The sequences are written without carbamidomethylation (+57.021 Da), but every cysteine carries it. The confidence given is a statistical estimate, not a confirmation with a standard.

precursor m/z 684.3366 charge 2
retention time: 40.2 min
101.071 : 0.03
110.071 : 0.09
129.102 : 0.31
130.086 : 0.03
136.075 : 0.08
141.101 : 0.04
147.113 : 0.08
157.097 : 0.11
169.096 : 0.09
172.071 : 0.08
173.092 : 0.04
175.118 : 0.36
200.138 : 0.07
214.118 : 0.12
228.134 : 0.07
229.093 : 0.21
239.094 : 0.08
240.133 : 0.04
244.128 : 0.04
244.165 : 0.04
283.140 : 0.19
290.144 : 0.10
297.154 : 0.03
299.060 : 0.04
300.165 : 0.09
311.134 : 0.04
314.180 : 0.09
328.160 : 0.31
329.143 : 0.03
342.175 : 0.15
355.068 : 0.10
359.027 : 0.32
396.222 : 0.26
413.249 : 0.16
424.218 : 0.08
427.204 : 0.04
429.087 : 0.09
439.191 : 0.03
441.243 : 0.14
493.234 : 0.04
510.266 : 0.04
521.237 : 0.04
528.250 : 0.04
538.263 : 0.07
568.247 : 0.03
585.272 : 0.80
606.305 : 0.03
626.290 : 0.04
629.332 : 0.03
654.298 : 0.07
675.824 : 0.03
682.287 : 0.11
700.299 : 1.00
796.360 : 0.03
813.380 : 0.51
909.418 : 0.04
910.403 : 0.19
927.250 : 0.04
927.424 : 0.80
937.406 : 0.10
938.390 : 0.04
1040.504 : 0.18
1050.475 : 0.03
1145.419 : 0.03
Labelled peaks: 147.113 y1 +K, 927.424 y8, 1040.504 y9 +I, 229.093 b2 +NN, 328.160 b3 +V, 441.243 b4 +I, 129.102 y1-H2O, 130.086 y1-NH3, 909.418 y8-H2O, 910.403 y8-NH3, 311.134 b3-NH3, 424.218 b4-NH3, 510.266 b5-H2O, 300.165 a3, 413.249 a4, 675.824 prec-NH3^2+
Candidate: NNVISM[Oxidation]VKDGM[Oxidation]K 90%
Mods: oxidation on M6 and oxidation on M11 | Theoretical neutral mass: 1366.6585 Da | Precursor error: +0.1 ppm | Bonds covered: 4 of 11 | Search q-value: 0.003 | Observed mass: 1366.659 Da | Stretches of unproven order: S5-M11

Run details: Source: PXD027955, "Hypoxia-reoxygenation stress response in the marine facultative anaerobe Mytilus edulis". The specimen is from Mytilus edulis. Conditions of this sample: material: digestive gland mitochondria; extract: phosphoprotein enrichment; treatment: hypoxia-reoxygenation (10 min anoxia, 15 min reoxygenation). The protease used was trypsin. MS/MS acquired on Q Exactive.